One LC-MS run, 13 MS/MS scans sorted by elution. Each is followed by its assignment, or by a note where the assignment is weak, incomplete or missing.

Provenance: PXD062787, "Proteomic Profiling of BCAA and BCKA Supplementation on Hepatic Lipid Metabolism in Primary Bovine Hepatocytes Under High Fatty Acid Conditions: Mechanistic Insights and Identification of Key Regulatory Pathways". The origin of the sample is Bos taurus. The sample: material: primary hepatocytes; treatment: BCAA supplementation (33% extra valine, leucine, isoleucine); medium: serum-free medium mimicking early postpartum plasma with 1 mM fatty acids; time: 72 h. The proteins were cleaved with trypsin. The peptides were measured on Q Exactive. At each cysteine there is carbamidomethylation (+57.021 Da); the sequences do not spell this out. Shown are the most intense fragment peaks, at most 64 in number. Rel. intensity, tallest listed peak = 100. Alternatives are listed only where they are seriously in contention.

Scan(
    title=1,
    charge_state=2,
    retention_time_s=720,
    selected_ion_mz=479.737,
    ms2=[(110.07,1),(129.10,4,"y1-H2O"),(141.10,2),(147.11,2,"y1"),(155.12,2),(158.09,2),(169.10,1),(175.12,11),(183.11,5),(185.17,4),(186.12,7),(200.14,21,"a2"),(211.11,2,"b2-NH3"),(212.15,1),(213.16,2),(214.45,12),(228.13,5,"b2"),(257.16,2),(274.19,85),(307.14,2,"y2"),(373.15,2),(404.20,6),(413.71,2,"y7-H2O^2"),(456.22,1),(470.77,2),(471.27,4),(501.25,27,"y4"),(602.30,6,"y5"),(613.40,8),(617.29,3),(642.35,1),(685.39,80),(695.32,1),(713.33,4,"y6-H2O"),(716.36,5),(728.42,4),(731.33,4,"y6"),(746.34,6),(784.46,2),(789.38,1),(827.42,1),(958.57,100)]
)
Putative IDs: {"NLETPPCK": 0.99}
Mods: only the fixed ones | Intensity explained: 18% | From protein: Adenylate kinase 2, mitochondrial (AK2, P08166) | Residues: 88-95 | Order not shown by the fragments: N1-L2

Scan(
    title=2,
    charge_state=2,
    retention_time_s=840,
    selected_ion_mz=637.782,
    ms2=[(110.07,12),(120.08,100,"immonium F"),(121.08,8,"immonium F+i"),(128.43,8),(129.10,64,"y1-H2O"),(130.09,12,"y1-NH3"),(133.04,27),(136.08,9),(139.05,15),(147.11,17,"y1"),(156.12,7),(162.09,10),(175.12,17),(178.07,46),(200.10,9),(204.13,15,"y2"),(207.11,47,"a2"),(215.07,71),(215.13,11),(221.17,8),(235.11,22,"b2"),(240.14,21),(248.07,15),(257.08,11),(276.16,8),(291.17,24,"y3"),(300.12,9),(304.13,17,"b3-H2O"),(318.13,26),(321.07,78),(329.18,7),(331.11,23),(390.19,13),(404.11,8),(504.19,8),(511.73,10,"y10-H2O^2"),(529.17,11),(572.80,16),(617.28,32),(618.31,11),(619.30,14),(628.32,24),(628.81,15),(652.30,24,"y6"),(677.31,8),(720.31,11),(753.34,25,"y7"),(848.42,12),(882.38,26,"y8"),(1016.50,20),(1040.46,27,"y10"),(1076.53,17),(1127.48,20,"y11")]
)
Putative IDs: {"FSSAETTEMSGK": 0.99}
Mods: none | Intensity explained: 41% | From protein: Dehydrogenase/reductase (SDR family) member 1 (DHRS1, Q2KIS4) | Residues: 222-233 | Order not shown by the fragments: S3-A4, T7-M9

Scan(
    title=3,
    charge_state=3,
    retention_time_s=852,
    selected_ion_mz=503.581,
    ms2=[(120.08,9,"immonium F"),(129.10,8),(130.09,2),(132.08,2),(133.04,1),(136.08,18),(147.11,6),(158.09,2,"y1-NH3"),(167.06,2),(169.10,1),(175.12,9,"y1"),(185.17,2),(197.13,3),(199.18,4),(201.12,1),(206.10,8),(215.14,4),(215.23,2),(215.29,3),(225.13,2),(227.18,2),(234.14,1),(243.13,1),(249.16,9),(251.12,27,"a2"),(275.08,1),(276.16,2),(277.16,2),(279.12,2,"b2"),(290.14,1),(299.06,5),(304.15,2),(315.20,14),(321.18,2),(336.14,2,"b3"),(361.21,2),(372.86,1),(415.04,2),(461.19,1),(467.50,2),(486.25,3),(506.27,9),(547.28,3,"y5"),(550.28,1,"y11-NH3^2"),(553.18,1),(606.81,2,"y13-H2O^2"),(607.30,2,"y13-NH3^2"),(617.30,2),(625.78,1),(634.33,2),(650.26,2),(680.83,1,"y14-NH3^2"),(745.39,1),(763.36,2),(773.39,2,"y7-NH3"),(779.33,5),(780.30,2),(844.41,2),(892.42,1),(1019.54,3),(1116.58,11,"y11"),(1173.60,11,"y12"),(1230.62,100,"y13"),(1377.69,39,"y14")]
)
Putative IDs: {"MFGGPGTASRPSSTR": 0.99}
Mods: none | Intensity explained: 59% | From protein: Vimentin (VIM, P48616) | Residues: 14-28 | Order not shown by the fragments: P5-R10, P11-T14

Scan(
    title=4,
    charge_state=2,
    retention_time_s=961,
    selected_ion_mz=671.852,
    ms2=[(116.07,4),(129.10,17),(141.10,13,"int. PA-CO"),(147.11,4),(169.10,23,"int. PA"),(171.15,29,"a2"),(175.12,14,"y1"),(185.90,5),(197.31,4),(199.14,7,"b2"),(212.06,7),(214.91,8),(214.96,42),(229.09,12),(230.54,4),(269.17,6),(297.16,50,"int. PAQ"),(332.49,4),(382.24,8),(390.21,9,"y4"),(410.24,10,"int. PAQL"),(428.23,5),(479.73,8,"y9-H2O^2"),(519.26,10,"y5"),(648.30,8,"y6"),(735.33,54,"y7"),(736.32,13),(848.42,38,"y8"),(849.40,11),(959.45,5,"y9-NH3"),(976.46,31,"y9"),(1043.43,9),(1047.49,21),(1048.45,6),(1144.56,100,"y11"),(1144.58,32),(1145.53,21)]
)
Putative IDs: {"VVPAQLSEEGSAR": 0.99}
Mods: none | Intensity explained: 63% | From protein: Eukaryotic translation initiation factor 4B (EIF4B, F1MYS7) | Residues: 517-529 | Order not shown by the fragments: P3-A4, G10-A12

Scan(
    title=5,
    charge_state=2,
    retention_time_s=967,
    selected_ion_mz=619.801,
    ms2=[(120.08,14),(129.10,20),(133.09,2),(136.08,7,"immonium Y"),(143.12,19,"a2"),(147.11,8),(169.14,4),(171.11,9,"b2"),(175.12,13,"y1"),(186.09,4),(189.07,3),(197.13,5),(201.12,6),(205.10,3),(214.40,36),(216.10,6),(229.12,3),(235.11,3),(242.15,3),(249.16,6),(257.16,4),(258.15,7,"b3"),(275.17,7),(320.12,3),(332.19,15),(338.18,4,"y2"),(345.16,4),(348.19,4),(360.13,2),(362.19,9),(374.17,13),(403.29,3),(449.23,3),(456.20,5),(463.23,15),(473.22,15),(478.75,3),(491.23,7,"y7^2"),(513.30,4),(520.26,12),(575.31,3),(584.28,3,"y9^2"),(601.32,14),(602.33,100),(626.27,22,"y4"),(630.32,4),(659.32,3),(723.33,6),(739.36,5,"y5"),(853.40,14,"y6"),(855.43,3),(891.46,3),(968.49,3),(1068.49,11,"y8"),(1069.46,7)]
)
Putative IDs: {"AVSQNICQYR": 0.99}
Mods: only the fixed ones | Intensity explained: 24% | Order not shown by the fragments: C7-Q8

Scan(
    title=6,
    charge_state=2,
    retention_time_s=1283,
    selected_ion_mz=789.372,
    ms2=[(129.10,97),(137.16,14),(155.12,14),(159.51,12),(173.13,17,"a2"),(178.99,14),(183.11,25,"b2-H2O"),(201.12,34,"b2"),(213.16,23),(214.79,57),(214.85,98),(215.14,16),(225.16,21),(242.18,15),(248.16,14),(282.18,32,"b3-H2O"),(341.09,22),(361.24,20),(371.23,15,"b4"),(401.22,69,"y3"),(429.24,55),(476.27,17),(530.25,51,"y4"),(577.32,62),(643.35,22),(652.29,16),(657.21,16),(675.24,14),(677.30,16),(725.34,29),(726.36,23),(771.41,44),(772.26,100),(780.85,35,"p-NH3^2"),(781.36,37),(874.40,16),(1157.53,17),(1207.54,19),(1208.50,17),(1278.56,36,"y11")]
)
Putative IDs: {"VTVAGQNCAFEPER": 0.90}
Mods: only the fixed ones | Intensity explained: 25% | From protein: Plexin-B2 (PLXNB2, G3X755) | Residues: 938-951 | Order not shown by the fragments: V1-T2, G5-F10, P12-R14

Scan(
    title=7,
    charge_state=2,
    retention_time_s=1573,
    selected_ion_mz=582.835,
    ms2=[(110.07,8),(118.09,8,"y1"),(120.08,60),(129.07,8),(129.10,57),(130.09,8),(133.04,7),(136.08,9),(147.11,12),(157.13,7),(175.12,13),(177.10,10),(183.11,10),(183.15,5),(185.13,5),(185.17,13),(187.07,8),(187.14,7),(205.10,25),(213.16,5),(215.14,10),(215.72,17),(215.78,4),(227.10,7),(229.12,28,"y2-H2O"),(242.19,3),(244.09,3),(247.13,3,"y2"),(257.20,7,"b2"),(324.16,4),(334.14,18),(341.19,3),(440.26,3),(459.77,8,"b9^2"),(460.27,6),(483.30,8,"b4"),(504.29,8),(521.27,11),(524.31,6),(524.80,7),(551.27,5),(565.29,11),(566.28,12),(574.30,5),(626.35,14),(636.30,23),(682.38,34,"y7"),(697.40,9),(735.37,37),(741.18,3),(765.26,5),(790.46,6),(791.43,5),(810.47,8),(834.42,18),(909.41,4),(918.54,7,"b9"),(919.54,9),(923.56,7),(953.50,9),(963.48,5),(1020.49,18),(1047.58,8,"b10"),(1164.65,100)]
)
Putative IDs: {"KKPEPPLGAEV": 0.90}
Mods: none | Intensity explained: 14% | From protein: Ladinin 1 (LAD1, A0A3S5ZP82) | Residues: 449-459 | Order not shown by the fragments: P3-E4, P5-A9

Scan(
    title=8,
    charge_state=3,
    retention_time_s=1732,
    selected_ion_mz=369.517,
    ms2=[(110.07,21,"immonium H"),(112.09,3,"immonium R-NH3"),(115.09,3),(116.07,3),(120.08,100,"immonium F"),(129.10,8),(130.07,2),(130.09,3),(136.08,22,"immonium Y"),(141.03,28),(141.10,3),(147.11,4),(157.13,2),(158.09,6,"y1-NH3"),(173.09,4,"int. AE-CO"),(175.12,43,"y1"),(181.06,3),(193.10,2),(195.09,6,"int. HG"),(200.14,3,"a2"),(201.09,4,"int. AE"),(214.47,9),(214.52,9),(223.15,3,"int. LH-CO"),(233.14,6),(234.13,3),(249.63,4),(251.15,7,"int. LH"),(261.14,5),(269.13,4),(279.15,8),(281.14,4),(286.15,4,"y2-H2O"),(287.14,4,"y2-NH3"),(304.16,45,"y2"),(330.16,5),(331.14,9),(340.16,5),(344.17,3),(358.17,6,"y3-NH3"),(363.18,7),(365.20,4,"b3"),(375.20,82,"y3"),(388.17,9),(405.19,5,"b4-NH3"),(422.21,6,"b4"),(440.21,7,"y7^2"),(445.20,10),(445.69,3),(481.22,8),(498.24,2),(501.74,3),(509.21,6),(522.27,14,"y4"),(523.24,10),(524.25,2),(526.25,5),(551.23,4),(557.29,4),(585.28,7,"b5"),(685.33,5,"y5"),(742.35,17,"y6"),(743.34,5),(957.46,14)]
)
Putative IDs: {"NLHGYFAER": 0.99}
Mods: none | Intensity explained: 65% | Order not shown by the fragments: N1-L2

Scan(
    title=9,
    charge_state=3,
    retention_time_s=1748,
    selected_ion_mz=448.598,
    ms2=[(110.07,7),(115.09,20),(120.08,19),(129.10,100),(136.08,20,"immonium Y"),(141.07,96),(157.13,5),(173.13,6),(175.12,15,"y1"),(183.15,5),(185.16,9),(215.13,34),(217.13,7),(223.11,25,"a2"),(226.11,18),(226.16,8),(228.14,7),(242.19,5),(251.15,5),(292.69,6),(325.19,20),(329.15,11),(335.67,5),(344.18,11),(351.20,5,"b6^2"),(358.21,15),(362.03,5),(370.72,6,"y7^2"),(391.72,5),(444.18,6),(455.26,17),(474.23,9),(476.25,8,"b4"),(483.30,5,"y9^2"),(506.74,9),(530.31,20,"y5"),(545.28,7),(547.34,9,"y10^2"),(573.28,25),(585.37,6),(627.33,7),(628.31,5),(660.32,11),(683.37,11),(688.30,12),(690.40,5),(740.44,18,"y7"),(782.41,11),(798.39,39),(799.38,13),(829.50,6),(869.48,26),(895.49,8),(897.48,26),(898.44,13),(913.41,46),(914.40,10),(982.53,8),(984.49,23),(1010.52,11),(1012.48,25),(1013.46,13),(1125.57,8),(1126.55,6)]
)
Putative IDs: {"SYKPKPIGNLAR": 0.90}
Mods: none | Intensity explained: 13% | From protein: C-1-tetrahydrofolate synthase, cytoplasmic (MTHFD1, A4FUD0) | Residues: 325-336 | Order not shown by the fragments: S1-Y2, G8-A11

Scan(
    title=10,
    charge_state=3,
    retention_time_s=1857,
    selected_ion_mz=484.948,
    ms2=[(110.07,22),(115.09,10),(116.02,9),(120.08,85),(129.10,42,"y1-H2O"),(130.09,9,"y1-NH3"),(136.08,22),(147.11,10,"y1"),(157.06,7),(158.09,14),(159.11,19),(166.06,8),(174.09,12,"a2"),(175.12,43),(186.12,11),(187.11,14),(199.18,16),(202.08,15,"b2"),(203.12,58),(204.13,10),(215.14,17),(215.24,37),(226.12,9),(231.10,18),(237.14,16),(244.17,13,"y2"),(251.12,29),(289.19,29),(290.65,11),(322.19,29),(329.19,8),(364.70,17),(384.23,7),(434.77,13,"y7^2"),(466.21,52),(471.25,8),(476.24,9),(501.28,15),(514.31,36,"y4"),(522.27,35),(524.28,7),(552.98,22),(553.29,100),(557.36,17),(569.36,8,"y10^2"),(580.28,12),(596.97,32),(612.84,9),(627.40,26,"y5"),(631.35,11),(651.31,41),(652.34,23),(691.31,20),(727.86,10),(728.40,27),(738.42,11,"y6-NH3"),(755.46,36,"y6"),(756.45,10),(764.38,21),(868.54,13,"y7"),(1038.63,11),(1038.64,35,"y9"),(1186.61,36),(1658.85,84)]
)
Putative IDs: {"NSNVGLIQLNRPK": 0.99}
Mods: none | Intensity explained: 19% | Order not shown by the fragments: N1-S2, G5-L6, N10-R11
Probable second peptide in the scan: VHNDPQLEAEFR, charge 3, m/z 485.57; its peaks: y1 at 175.12, b2 at 237.14, y2 at 322.19, b4 at 466.21, y4 at 522.27, y5 at 651.31, b6 at 691.31

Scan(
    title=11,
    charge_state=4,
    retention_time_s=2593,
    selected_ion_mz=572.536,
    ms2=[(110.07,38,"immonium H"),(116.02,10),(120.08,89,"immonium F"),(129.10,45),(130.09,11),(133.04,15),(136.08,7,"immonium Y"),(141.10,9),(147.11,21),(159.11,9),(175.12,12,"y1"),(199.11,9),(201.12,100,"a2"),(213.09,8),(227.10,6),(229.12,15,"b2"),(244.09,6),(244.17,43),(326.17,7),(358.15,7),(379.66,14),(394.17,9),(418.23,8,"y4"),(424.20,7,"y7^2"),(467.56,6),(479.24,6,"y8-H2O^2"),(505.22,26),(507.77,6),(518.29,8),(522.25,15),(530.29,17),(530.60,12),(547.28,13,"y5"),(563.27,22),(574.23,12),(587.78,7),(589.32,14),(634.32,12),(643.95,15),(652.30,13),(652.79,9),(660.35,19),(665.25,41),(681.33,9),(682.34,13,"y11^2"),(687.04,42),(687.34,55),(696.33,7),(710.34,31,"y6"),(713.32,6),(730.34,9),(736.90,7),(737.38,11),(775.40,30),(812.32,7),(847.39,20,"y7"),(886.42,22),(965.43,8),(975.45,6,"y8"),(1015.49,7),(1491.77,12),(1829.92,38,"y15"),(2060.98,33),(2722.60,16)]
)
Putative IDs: {"DINDNRPVFLQQHYEGSVR": 0.99}
Mods: none | Intensity explained: 35% | From protein: Cadherin-17 (CDH17, A6H7H6) | Residues: 118-136 | Order not shown by the fragments: D1-I2, N3-D4, N5-V8, F9-Q11, G16-V18

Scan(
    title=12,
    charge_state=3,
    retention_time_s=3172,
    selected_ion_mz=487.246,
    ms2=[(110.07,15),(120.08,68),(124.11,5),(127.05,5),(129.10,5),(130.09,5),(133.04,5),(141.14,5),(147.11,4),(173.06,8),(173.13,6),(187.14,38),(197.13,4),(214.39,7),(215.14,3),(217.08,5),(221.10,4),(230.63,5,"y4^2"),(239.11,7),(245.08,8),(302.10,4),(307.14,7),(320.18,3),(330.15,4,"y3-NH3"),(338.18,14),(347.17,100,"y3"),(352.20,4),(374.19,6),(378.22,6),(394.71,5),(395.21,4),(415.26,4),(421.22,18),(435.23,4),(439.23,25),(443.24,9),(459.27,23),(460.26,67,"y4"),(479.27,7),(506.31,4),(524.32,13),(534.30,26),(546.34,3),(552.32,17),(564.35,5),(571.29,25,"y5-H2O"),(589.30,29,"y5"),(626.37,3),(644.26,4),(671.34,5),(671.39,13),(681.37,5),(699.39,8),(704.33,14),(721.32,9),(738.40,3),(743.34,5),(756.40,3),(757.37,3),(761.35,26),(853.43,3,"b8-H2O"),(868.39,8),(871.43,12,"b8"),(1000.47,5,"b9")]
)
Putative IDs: {"LLEEGDLTEIGDR": 0.60, "anything else": 0.40}

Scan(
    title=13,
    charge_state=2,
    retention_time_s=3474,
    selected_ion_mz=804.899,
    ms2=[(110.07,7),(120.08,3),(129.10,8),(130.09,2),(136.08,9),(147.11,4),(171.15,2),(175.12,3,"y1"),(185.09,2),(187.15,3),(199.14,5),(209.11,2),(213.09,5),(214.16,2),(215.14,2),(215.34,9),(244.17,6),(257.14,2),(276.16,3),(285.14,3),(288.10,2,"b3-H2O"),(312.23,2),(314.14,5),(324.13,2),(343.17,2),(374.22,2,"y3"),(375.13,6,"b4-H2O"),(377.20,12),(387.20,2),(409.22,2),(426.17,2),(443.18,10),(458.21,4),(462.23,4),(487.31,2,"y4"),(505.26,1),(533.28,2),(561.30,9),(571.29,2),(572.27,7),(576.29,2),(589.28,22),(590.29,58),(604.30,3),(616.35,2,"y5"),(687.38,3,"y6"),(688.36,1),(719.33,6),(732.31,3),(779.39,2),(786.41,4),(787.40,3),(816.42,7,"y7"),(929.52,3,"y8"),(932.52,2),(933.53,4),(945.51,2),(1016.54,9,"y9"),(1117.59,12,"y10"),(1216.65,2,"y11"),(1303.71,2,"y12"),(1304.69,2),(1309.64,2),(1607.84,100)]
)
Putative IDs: {"SSMSVTSLEAELQAR": 0.90}
Mods: none | Intensity explained: 13% | From protein: Sideroflexin-1 (SFXN1, Q5E9M8) | Residues: 291-305 | Order not shown by the fragments: S1-M3, Q13-A14